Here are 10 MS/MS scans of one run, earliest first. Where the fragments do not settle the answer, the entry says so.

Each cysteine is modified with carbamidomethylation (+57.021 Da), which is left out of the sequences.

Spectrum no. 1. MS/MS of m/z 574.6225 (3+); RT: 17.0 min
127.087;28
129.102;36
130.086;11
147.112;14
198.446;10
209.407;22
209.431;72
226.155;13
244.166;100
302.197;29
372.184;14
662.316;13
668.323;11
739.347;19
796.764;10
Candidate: KVGTMRCCGGLWAPK with an M+1 precursor
Conf.: 60%
Lower-ranked matches: n/a
Peaks accounted for: y2 244.166; y1-18 129.102; b13^2 739.347; y1 147.112; y2-18 226.155; y1-17 130.086; y11^2 668.323

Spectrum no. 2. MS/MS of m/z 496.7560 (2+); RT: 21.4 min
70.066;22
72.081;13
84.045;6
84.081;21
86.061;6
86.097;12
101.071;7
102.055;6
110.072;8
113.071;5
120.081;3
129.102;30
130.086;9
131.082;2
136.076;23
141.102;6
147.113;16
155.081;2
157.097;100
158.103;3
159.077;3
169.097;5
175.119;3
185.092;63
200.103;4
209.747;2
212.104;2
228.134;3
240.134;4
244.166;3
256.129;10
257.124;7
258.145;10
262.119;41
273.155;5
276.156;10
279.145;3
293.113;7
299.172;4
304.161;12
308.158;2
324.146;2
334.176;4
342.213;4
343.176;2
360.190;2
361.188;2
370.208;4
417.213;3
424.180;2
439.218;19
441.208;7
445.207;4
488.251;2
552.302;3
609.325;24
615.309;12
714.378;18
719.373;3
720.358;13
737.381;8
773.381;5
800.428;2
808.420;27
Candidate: (+26.02)-SAAQGLYEK
Conf.: 80%
Lower-ranked matches: n/a
Peaks accounted for: a2 157.097; b2 185.092; y1-18 129.102; y7 808.420; y5 609.325; imm Y 136.076; imm K-17 84.081; y3 439.218; y1 147.113; y6-17 720.358; imm L/I 86.097; b3 256.129; y2-18 258.145; y2 276.156; y1-17 130.086; y6 737.381; imm Q 101.071; b5 441.208; int AQG 257.124; int YE 293.113; imm E-18 84.045; a1 86.061; imm E 102.055; int AQ 200.103; int QGL 299.172; int AQGL 370.208; int GLY 334.176; y6-18 719.373; y4 552.302; a3 228.134; a2 iso1 158.103; b5-17 424.180; y6-18^2 360.190

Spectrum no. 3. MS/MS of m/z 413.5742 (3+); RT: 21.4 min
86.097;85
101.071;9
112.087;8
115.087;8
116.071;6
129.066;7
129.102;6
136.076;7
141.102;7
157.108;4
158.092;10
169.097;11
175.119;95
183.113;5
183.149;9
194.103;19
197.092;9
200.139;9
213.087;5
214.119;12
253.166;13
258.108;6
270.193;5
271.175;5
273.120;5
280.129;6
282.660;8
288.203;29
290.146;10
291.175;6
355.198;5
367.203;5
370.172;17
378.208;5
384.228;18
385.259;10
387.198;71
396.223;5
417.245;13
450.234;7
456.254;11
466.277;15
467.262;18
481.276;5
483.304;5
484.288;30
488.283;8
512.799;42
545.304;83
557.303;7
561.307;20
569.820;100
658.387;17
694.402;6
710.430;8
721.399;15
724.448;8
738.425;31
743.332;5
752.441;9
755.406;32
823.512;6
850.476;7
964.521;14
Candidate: INIFVPHEIR with an M+1 precursor
Conf.: 50%
Lower-ranked matches: n/a
Peaks accounted for: y1 175.119; imm L/I 86.097; y2 288.203; y3 417.245; y1-17 158.092; a2 200.139; b4 488.283; imm R-17 112.087; y2-17 271.175; y6-17^2 367.203; y2-18 270.193; y1-18 157.108

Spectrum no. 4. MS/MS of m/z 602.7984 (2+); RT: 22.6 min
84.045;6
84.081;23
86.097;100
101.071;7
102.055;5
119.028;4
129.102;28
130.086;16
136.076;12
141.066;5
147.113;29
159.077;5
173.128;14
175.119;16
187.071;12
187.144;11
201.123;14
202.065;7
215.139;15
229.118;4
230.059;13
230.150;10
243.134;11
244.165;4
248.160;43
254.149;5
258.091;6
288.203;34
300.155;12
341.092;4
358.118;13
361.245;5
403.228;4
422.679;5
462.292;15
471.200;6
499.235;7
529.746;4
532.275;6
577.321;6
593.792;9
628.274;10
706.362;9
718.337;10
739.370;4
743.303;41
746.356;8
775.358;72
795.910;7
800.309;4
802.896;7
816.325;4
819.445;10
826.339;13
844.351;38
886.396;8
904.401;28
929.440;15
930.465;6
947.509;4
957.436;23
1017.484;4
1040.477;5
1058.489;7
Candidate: unassigned

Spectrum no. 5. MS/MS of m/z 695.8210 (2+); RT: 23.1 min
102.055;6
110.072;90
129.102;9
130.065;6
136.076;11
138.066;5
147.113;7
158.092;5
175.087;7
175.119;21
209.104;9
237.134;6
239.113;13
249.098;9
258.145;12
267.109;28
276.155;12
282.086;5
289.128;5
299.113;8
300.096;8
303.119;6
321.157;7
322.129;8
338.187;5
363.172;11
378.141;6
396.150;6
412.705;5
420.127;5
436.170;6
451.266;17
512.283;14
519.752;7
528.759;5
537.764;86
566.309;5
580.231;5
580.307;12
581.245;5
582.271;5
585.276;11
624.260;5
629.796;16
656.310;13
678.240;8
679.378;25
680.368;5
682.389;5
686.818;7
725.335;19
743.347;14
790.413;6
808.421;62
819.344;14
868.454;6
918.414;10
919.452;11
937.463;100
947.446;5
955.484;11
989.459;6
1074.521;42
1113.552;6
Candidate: NW(+15.99)HEEVELYR
Conf.: 75%
Lower-ranked matches: n/a
Peaks accounted for: y7 937.463; imm H 110.072; y8^2 537.764; y6 808.421; y8 1074.521; int HE 267.109; y5 679.378; y1 175.119; y3 451.266; y9-18^2 629.796; int HE-28 239.113; y4 580.307; imm Y 136.076; y7-18 919.452; int HE-18 249.098; b2-17 300.096; b2-18 299.113; y2-17 321.157; parent-18^2 686.818; b3-18 436.170; y6-18 790.413; int HEE-18 378.141; imm E 102.055; int HEE 396.150; y1-17 158.092; y8-18^2 528.759; a2 289.128

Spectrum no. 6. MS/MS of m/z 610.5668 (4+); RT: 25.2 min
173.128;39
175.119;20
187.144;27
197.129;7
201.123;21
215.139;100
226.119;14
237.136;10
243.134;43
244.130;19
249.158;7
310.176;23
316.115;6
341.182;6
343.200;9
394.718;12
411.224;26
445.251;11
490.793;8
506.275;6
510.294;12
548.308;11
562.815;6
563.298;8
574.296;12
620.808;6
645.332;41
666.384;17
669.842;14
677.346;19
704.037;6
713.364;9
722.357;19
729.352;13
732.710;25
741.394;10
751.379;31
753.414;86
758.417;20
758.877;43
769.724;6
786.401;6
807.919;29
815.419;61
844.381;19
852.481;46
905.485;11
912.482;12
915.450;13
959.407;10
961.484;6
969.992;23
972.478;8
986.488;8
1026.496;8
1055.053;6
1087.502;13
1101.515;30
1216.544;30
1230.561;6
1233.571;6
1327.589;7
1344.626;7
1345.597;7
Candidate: LESGIDTGRVEADDKVSGVVTYK with an M+1 precursor
Conf.: 99%
Lower-ranked matches: n/a
Modifications: none
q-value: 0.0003
Order not fixed by the main ion series: L1-E2, G4-I5, T7-D13, Y22-K23
Peaks accounted for: a2 215.139; y7 753.414; y8 852.481; b2 243.134; y3 411.224; y21^3 732.710; y18^2 969.992; y2 310.176; int VSG 244.130; y6 666.384; int VSG-18 226.119; b18^2 915.450; y17^2 912.482; y4 510.294; y10^2 548.308; int DKV 343.200; y9^2 490.793; y20^2 1055.053; y18-17^2 961.484; int EAD 316.115

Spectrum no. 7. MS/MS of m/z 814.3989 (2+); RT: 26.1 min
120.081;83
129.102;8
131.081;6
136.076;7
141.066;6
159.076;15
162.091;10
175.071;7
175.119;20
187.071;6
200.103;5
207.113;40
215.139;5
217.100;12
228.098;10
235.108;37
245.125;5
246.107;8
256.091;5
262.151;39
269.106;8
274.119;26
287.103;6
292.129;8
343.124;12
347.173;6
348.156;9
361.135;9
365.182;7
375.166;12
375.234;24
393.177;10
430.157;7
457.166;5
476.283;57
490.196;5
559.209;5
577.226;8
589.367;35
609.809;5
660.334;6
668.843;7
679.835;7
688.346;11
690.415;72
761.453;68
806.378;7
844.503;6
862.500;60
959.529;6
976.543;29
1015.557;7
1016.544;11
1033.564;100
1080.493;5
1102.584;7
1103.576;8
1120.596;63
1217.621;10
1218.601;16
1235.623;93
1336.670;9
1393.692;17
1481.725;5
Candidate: FSGTN(+0.98)SGNTATLTISR
Conf.: 99%
Lower-ranked matches: n/a
Modifications: deamidation on N5
Precursor mass error: -1.0 ppm
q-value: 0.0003
Order not fixed by the main ion series: F1-S2
Peaks accounted for: y10 1033.564; y12 1235.623; imm F 120.081; y6 690.415; y7 761.453; y11 1120.596; y8 862.500; y4 476.283; a2 207.113; y2 262.151; b2 235.108; y5 589.367; y9 976.543; b3-18 274.119; y3 375.234; y1 175.119; y14 1393.692; y12-17 1218.601; int GT 159.076; b2-18 217.100; b4-18 375.166; y14-18^2 688.346; y10-17 1016.544; int SGT-18 228.098; b4 393.177; y12-18 1217.621; int SGTN(+0.98) 361.135; y13 1336.670; int SGT 246.107; b3 292.129; b6-18 577.226; y11-17 1103.576; y10-18 1015.557; y11-18 1102.584; a4 365.182; y13^2 668.843; int GT-28 131.081; int GT-18 141.066; b5-18 490.196; y2-17 245.125; int TL 215.139

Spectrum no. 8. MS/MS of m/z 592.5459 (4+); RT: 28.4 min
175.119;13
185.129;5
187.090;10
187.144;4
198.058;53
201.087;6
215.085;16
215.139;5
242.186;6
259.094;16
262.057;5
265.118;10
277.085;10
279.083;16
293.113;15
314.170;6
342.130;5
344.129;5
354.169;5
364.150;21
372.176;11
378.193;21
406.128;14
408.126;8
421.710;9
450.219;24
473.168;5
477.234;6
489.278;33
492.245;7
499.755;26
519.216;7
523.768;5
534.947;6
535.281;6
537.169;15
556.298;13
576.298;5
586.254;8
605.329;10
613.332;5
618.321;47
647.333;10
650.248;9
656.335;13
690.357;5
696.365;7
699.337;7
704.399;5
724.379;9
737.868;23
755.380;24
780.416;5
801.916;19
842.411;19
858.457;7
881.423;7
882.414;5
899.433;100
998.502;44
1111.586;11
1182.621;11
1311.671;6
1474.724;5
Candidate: MM(+15.99)EEIIKYEALVGSHESNIR with an M+2 precursor
Conf.: 55%
Lower-ranked matches: M(+15.99)MEEIIKYEALVGSHESNIR with an M+2 precursor (40%)
Peaks accounted for under the best match: y8 899.433; y5 618.321; y9 998.502; y4 489.278; y9^2 499.755; y8^2 450.219; y6 755.380; y13^2 737.868; int YEA 364.150; y6^2 378.193; y7 842.411; y14^2 801.916; b2 279.083; int EE 259.094; b2-64 215.085; b4 537.169; int YE 293.113; int M(+15.99)EE 406.128; y1 175.119; y10^2 556.298; y12^2 656.335; int EEI 372.176; y10 1111.586; y11 1182.621; int M(+15.99)E 277.085; int YE-28 265.118; y12-18^2 647.333; y7^2 421.710; b5 650.248; b3 408.126; b5-64 586.254; b6-64 699.337; y15^2 858.457; y8-18 881.423; y18^3 696.365; y13^3 492.245; int EAL 314.170; int EA 201.087; y14^3 iso1 535.281; int YEAL 477.234; int IK 242.186; y12 1311.671; y14^3 534.947; y8-17 882.414; y13 1474.724; int AL 185.129; b4-64 473.168; b3-64 344.129

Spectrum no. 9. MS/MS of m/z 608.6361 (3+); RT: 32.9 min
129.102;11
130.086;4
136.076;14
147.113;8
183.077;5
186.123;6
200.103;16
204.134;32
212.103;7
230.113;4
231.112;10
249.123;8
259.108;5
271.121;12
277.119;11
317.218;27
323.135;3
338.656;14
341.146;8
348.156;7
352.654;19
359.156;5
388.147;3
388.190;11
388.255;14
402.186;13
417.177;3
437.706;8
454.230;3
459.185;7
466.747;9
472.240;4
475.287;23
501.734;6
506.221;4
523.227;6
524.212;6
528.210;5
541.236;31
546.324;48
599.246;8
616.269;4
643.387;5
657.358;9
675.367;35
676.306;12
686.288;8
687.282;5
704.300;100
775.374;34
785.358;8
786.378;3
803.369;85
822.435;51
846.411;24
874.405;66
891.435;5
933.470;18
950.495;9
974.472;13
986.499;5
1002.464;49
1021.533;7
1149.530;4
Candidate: (+26.02)-EGGRDYVAQFEASALGK
Conf.: 80%
Lower-ranked matches: n/a
Peaks accounted for: b6 704.300; b7 803.369; b8 874.405; y8 822.435; b9 1002.464; y6 546.324; y7 675.367; a7 775.374; y2 204.134; b5 541.236; y3 317.218; a8 846.411; y5 475.287; b6^2 352.654; y9-17 933.470; int AQ 200.103; imm Y 136.076; y4 388.255; b7^2 402.186; a9 974.472; a6 676.306; b5^2 271.121; int FE 277.119; y1-18 129.102; y9-18^2 466.747; y9 950.495; y7-18 657.358; int FE-28 249.123; b6-18 686.288; b8^2 437.706; b7-18 785.358; y1 147.113; y10 1021.533; int FEA 348.156; int ASA-18 212.103; y2-18 186.123; b5-17 524.212; b9^2 501.734; b5-18 523.227; int FE-18 259.108; int EASA 359.156; y1-17 130.086; b10 1149.530; int ASA 230.113

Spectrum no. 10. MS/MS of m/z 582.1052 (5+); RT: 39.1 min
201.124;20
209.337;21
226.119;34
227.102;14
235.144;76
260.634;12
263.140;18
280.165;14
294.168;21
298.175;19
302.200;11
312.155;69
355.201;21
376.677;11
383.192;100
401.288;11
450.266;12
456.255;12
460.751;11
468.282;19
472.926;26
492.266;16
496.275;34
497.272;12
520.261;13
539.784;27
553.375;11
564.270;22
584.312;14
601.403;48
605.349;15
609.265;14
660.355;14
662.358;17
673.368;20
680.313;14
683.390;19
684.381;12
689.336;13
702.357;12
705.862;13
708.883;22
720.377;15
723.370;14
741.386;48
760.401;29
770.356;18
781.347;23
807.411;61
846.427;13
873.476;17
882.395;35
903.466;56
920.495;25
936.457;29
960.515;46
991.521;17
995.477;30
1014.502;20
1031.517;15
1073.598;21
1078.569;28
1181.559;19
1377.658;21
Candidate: (+26.02)-VADALTTAAGHLDDLPGALSALSDLHAHK
Conf.: 40%
Lower-ranked matches: n/a
Peaks accounted for: b4 383.192; b3 312.155; y7 807.411; y8-17 903.466; b5 496.275; int PGA 226.119; y10 1078.569; y10^2 539.784; y14^3 472.926; y8 920.495; y14^2 708.883; b14 1377.658; a5 468.282; y9 991.521; y4 492.266; y6 720.377; y5 605.349; y13^2 660.355; b14^2 689.336; int PGALSA 497.272; y8^2 460.751

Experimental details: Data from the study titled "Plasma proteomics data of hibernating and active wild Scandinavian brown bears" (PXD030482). The origin of the sample is Ursus arctos arctos. Conditions of this sample: material: blood plasma (EDTA); extract: 50K MWCO filter permeate. Digested with trypsin. Run on Q Exactive HF, fragmented with HCD.